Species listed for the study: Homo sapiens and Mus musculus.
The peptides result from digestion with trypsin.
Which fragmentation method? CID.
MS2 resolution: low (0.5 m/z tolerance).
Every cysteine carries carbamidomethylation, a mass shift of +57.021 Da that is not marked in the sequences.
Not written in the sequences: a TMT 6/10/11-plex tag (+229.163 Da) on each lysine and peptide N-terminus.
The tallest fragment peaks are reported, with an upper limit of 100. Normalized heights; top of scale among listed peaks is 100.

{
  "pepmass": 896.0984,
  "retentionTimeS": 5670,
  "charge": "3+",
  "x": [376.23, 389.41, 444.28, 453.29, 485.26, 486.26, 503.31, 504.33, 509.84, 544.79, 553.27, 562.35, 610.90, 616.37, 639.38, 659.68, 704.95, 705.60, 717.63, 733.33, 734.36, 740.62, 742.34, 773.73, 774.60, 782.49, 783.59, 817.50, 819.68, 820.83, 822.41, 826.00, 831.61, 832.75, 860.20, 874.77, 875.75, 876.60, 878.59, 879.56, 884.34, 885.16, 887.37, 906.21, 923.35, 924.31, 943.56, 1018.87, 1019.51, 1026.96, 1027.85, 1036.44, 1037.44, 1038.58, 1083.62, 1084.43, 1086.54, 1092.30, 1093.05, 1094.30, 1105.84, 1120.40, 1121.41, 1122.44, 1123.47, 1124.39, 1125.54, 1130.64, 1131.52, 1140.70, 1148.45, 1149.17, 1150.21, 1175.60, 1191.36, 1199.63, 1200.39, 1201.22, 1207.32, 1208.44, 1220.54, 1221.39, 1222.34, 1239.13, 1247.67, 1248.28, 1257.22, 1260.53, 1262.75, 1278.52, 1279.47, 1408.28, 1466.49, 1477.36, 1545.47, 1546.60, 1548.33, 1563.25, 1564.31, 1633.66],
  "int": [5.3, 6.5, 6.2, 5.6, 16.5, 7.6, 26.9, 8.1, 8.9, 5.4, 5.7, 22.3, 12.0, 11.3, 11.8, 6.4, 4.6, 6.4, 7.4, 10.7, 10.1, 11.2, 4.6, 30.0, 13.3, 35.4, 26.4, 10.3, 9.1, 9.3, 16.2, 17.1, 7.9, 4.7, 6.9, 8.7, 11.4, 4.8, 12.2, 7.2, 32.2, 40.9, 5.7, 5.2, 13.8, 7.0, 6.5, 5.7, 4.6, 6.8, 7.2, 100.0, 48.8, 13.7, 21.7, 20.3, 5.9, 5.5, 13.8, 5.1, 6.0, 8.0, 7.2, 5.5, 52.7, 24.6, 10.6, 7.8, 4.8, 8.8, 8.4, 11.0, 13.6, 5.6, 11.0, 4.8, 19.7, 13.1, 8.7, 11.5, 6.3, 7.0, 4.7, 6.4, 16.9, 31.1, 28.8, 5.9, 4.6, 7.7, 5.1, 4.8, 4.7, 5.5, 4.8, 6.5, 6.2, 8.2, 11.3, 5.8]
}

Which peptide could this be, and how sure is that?
TCM[Oxidation]IATISPGMASCENTLNTLR
Confidence: very strong
Other contenders: none found

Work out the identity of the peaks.
485.26 (y4-H2O); 503.31 (y4); 504.33 (y4 iso1); 562.35 (b8²⁺); 610.90 (b9²⁺); 616.37 (y5); 639.38 (b10²⁺ or y11²⁺); 733.33 (b4-H2O); 740.62 (b12²⁺); 782.49 (y14²⁺); 822.41 (b5); 826.00 (y15²⁺); 923.35 (b6); 924.31 (b6 iso1); 1026.96 (b17-H2O²⁺); 1036.44 (b7); 1037.44 (b7 iso1); 1083.62 (b18-H2O²⁺); 1120.40 (y9); 1123.47 (b8); 1124.39 (b8 iso1); 1200.39 (b20²⁺); 1220.54 (b9); 1247.67 (b21-H2O²⁺); 1278.52 (y11); 1279.47 (y11 iso1); 1546.60 (y14-NH3); 1633.66 (y15-NH3)

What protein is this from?
Kinesin-like protein KIF2A (KIF2A, O00139, Homo sapiens), residues 524 to 545 (other genes whose proteins hold it: 1).

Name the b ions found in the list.
b5, b6, b7, b8, b9, b12 and b20.